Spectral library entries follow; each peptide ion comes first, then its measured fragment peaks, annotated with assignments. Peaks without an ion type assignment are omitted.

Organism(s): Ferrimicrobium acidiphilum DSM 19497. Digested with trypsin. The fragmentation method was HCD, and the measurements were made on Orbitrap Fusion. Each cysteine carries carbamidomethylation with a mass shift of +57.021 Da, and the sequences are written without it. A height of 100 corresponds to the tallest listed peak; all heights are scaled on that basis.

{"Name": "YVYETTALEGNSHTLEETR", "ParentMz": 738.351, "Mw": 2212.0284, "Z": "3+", "mz": [235.144, 263.139, 265.118, 276.167, 293.113, 405.208, 426.203, 534.250, 555.243, 572.274, 636.796, 647.334, 693.339, 728.859, 748.388, 770.371, 779.381, 820.907, 829.906, 885.433, 885.918, 894.426, 966.954, 972.477, 975.958, 1025.497, 1086.529, 1143.540, 1254.573, 1272.580, 1385.672, 1456.688], "i": [43, 17, 4, 4, 9, 3, 5, 2, 3, 6, 5, 4, 16, 16, 7, 4, 25, 4, 42, 12, 5, 24, 12, 4, 100, 6, 3, 16, 3, 14, 8, 3], "ann": ["a2", "b2", "internal YE-CO", "y2", "internal YE", "y3", "b3", "y4", "b4", "y10 2+", "y11 2+", "y5", "y12 2+", "y13 2+", "y6", "y14-H2O 2+", "y14 2+", "y15-H2O 2+", "y15 2+", "y7", "y16-NH3 2+", "y16 2+", "y17-H2O 2+", "y8", "y17 2+", "y18 2+", "y9", "y10", "y11-H2O", "y11", "y12", "y13"]}
Confidence in the match: 99%

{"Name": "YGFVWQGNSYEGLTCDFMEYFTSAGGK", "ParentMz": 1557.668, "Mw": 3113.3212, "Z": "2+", "mz": [261.157, 332.194, 368.161, 419.227, 439.235, 467.231, 520.275, 625.315, 653.311, 667.345, 764.345, 781.369, 830.409, 838.389, 935.400, 952.440, 959.451, 1039.466, 1090.493, 1202.528, 1223.001, 1231.528, 1237.562, 1314.547, 1324.560, 1331.578, 1352.583, 1501.670, 1512.622, 1548.670, 1549.170, 1613.667, 1726.761, 1783.769], "i": [34, 28, 41, 55, 24, 30, 79, 27, 34, 80, 16, 49, 68, 14, 14, 15, 56, 22, 45, 16, 15, 14, 32, 18, 54, 29, 38, 20, 55, 20, 58, 100, 20, 78], "ann": ["y3", "y4", "b3", "y5", "a4", "b4", "y6", "a5", "b5", "y7", "b6-NH3", "b6", "y8", "b7", "b8-NH3", "b8", "y9", "b9", "y10", "b10", "y22-NH3 2+", "y22 2+", "y11", "b11-NH3", "y23 2+", "b11", "y12", "b13", "y13", "precursor-H2O 2+", "precursor-NH3 2+", "y14", "y15", "y16"]}
Confidence in the match: 98%